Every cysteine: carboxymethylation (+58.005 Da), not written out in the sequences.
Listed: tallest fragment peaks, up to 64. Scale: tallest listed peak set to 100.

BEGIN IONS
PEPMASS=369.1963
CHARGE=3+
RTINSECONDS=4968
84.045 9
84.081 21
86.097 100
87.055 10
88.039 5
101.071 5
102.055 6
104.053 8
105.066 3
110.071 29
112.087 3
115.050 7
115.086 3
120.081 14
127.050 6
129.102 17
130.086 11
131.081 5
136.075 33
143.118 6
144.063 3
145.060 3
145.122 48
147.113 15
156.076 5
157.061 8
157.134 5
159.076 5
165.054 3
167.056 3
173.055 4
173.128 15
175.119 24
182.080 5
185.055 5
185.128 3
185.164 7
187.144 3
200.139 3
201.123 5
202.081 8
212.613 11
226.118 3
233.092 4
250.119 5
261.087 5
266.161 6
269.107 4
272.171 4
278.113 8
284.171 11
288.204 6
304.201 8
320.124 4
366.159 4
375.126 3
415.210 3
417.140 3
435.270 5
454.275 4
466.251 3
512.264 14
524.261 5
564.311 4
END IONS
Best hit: SSNHLPPTPR (confidence 90%)
Modified residues: none
Formula: C47H76N16O15
Precursor mass error: -0.5 ppm
Intensity explained: 32%
Bond coverage: 4 of 9
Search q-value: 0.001
Protein: Caskin-1 (Caskin1, Q6P9K8)
Residues: 683-692
Annotated peaks:
175.119: y1
272.171: y2
284.171: y5²⁺
466.251: y8²⁺
157.061: b2-H2O
86.097: Imm-L/I
87.055: Imm-N
110.071: Imm-H
112.087: Imm-R-NH3

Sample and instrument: Species in the dataset: Callithrix jacchus and Mus musculus. Sample details: health: normal; time: adult; extract: postsynaptic density fraction. For digestion, trypsin was used. Spectra were recorded on Q Exactive HF-X using HCD fragmentation.